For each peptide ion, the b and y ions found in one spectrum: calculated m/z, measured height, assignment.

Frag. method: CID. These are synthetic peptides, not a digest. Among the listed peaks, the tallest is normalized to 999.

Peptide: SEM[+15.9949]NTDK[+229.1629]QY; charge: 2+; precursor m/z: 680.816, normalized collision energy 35
310.140 100 y2
364.117 40 b3
442.240 20 y5++
478.160 80 b4
499.261 30 y6++
526.250 70 b7++
572.779 849 y7++
579.208 130 b5
590.279 999 b8++
637.300 40 y8++
667.398 190 y3
694.235 80 b6
782.425 270 y4
883.472 120 y5
997.515 180 y6
1051.493 370 b7
1144.551 20 y7

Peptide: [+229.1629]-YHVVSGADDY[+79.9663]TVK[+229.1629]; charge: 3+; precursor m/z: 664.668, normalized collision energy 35
265.650 20 b2++
288.700 10 y3++
315.184 110 b3++
364.718 110 b4++
376.276 999 y1
393.234 40 b1
408.234 140 b5++
410.214 10 y4++
436.745 160 b6++
467.728 50 y5++
472.264 250 b7++
475.344 509 y2
525.241 110 y6++
529.777 310 b8++
530.292 569 b2
560.760 60 y7++
576.392 569 y3
587.291 370 b9++
589.271 90 y8++
629.361 370 b3
632.787 879 y9++
682.321 60 y10++
708.805 669 b10++
728.429 599 b4
731.855 30 y11++
759.329 360 b11++
800.385 460 y12++
808.863 110 b12++
815.461 140 b5
819.422 310 y4
872.483 80 b6
934.448 280 y5
943.520 160 b7
1049.475 190 y6
1058.547 90 b8
1120.512 20 y7
1173.574 20 b9
1177.534 40 y8
1264.566 40 y9

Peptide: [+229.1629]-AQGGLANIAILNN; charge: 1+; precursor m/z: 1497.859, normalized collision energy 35
429.266 20 b2
486.287 30 b3
543.309 70 b4
656.393 160 b5
727.430 220 b6
841.473 549 b7
842.473 80 y8
954.557 699 b8
955.557 50 y9
1025.594 879 b9
1138.678 999 b10
1251.762 579 b11
1365.805 470 b12

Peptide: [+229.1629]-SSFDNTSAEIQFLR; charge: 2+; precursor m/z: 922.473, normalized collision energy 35
288.203 10 y2
317.202 50 b1
404.234 70 b2
435.271 30 y3
532.790 30 y9++
551.303 90 b3
563.330 60 y4
647.325 10 y11++
666.330 999 b4
676.414 350 y5
764.376 20 y13++
780.373 150 b5
805.457 60 y6
876.494 100 y7
881.420 160 b6
963.526 140 y8
968.452 70 b7
1039.489 110 b8
1064.573 130 y9
1168.532 380 b9
1178.616 969 y10
1281.616 110 b10
1293.643 120 y11
1409.675 90 b11
1440.712 60 y12
1527.744 100 y13
1556.743 50 b12
1669.827 90 b13

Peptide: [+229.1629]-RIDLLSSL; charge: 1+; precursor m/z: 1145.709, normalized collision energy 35
386.271 100 b1
499.355 60 b2
614.382 999 b3
727.466 170 b4
840.550 140 b5
927.582 90 b6
1014.615 200 b7

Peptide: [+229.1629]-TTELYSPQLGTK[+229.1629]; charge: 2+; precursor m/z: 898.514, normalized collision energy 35
331.218 105 b1
376.276 193 y1
432.266 53 b2
477.323 88 y2
534.345 333 y3
561.308 421 b3
561.821 105 y8++
647.429 193 y4
674.392 473 b4
733.409 18 y11++
775.488 70 y5
837.456 648 b5
872.540 999 y6
924.488 491 b6
959.572 614 y7
1021.540 18 b7
1122.636 421 y8
1149.599 140 b8
1235.720 245 y9
1262.683 140 b9
1319.704 53 b10
1364.762 70 y10
1420.752 105 b11
1465.810 123 y11

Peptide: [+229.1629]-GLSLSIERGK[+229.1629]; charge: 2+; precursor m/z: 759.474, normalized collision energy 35
287.192 177 b1
376.276 506 y1
400.276 240 b2
416.266 126 y5++
433.297 392 y2
459.782 164 y6++
487.308 367 b3
516.324 228 y7++
543.329 164 b8++
559.840 89 y8++
571.840 455 b9++
589.398 873 y3
600.392 531 b4
616.382 63 y9++
687.424 455 b5
718.441 480 y4
800.508 228 b6
831.525 266 y5
918.557 468 y6
929.551 999 b7
1031.641 164 y7
1085.652 278 b8
1118.673 658 y8
1142.673 316 b9
1231.757 114 y9

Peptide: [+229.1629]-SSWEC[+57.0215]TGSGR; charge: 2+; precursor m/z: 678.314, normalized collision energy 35
232.140 30 y2
239.124 20 y5++
317.202 190 b1
319.172 50 y3
376.194 500 y4
383.661 10 y7++
404.234 190 b2
476.701 70 y8++
477.242 150 y5
520.217 70 y9++
590.314 330 b3
637.272 999 y6
719.356 859 b4
766.315 220 y7
879.387 320 b5
952.394 360 y8
980.435 290 b6
1037.456 180 b7
1039.426 450 y9
1124.488 190 b8
1181.509 310 b9